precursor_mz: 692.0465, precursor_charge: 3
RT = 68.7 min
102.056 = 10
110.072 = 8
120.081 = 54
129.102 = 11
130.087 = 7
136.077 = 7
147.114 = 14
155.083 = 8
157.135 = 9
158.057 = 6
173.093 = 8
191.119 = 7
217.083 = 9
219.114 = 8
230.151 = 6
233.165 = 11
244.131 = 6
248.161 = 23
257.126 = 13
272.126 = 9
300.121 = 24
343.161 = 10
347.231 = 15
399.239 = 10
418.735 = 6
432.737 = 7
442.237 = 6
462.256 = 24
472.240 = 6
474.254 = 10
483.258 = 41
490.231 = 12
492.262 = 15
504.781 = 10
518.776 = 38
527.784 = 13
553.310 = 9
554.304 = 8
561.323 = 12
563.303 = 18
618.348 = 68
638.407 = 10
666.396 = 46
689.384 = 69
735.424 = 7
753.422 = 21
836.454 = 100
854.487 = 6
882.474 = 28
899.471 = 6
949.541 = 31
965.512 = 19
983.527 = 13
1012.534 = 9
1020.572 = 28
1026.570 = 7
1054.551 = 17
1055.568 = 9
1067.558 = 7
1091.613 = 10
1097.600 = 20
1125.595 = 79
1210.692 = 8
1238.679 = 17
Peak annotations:
- y1, 147.114
- y2, 248.161
- y3, 347.231
- y4, 462.256
- y5, 561.323
- y6, 618.348
- y7, 689.384
- y8, 836.454
- y8++, 418.735
- y9, 949.541
- y10, 1020.572
- y11, 1091.613
- b3, 399.239
- b5, 553.310
- b6, 666.396
- b7, 753.422
- b8, 882.474
- b9, 983.527
- b9++, 492.262
- b10, 1054.551
- b10++, 527.784
- b11, 1125.595
- b11++, 563.303
- b12, 1238.679
- y1-H2O, 129.102
- y1-NH3, 130.087
- y2-H2O, 230.151
- b3-H2O++, 191.119
- b7-H2O, 735.424
- b8-H2O++, 432.737
- b9-H2O, 965.512
- b9-H2O++, 483.258
- b10-H2O++, 518.776
- b11-H2O++, 554.304
- a1, 102.056
- a11, 1097.600
- int PG, 155.083
- int TA, 173.093
- int SE, 217.083
- int FA, 219.114
- int TAA, 244.131
- int GVD, 272.126
- int AGVD, 343.161
- F immonium, 120.081
Putative peptide: ERLPGISETAAIFAGVDVTK (0.99)
Mods: none; Chemical formula: C92H152N24O30; Calculated mass: 2073.1106 Da; Matched intensity: 84%; From protein: Succinate dehydrogenase [ubiquinone] flavoprotein subunit, mitochondrial (SDH1, Q00711); Taxon: Saccharomyces cerevisiae; Order not fixed by the main ion series: E1-L3, P4-G5

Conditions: Species sampled: Saccharomyces cerevisiae. Recorded for this sample: material: mitochondria; genotype: wild type; method: Orbitrap Exploris 480, DDA positive mode. The proteins were cleaved with trypsin. Tandem mass spectra were obtained by HCD.